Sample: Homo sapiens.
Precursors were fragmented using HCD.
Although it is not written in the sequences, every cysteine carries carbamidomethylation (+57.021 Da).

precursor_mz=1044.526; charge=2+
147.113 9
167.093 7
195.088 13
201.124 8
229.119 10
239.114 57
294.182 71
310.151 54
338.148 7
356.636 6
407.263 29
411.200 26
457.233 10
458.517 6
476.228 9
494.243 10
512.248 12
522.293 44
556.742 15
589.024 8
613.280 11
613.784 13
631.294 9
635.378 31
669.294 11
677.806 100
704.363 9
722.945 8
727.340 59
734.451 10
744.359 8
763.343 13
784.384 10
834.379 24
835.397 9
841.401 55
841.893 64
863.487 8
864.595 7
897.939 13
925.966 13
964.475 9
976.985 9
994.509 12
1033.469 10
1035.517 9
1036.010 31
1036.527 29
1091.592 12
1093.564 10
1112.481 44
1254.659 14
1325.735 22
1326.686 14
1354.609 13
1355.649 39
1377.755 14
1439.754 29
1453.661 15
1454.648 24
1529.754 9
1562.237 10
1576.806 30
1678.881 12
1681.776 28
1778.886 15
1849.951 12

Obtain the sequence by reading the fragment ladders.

Precursor at m/z 1044.526 and 2+, hence neutral mass 2087.037 Da.

y series, C-terminal end first, starting from the mass of water plus a proton (19.018):
y1 147.113: +128.095 = K
y2 294.182: +147.069 = F
y3 407.263: +113.081 = L/I
y4 522.293: +115.030 = D
y5 635.378: +113.085 = L/I
y6 734.451: +99.073 = V
y7 863.487: +129.036 = E
y9 1091.592: +228.105 = tentatively D + L/I, or E + V, or M + P, or N + N, order unknown
y10 1254.659: +163.067 = Y
y12 1439.754: +185.095 = tentatively A + N, or G + Q, order unknown
y13 1576.806: +137.052 = H
y15 1778.886: +202.080 = tentatively A + M, or T + T, order unknown
Taking the last y ion from MH+ leaves 309.16 = a stretch that the mass alone does not identify

b ions in order from the N-terminus, measured from a proton (1.007):
b2 239.114: +238.107 = tentatively H + T, order unknown
b3 310.151: +71.037 = A
b4 411.200: +101.049 = T
b5 512.248: +101.048 = T
b7 763.343: +251.095 = tentatively H + N, order unknown
b8 834.379: +71.036 = A
b10 1112.481: +278.102 = tentatively D + Y, or F + M, order unknown
b12 1354.609: +242.128 = tentatively E + L/I, or K + N, order unknown
b13 1453.661: +99.052 = V
b15 1681.776: +228.115 = tentatively D + L/I, or E + V, order unknown
Interval from the last b ion to the full peptide (MH+ less H2O): 388.26 = a stretch that the mass alone does not identify

Joining the ladders at b 763.343 and y 1439.754: 114.04 = N
Joining the ladders at b 1112.481 and y 1091.592: 115.02 = D
Joining the ladders at b 1112.481 and y 863.487: 113.08 = L/I

Together the steps give [gap 238.107]ATTHNAYDLEVLDLFK, with each open stretch written as its mass. Read L as L or I.

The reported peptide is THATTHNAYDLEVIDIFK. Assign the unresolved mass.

TH accounts for the 238.107 gap (calc. 238.107).
Its calculated mass is 2087.032 Da, and the precursor gives 2087.037.

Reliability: 99%
Matched peaks: 147.113 y1 | 201.124 internal DL-28 | 229.119 internal DL | 239.114 b2 | 294.182 y2 | 310.151 b3 | 407.263 y3 | 411.200 b4 | 457.233 internal DLEV | 494.243 b5-18 | 512.248 b5 | 522.293 y4 | 556.742 b10^2 | 613.280 b11^2 | 613.784 b11^2 M+1 | 631.294 b6-18 | 635.378 y5 | 669.294 b12-17^2 | 677.806 b12^2 | 727.340 b13^2 | 734.451 y6 | 763.343 b7 | 834.379 b8 | 841.401 b15^2 | 863.487 y7 | 897.939 b16^2 | 1035.517 parent-18^2 | 1036.010 parent-17^2 | 1091.592 y9 | 1112.481 b10 | 1254.659 y10 | 1354.609 b12 | 1439.754 y12 | 1453.661 b13 | 1576.806 y13 | 1681.776 b15 | 1778.886 y15 | 1849.951 y16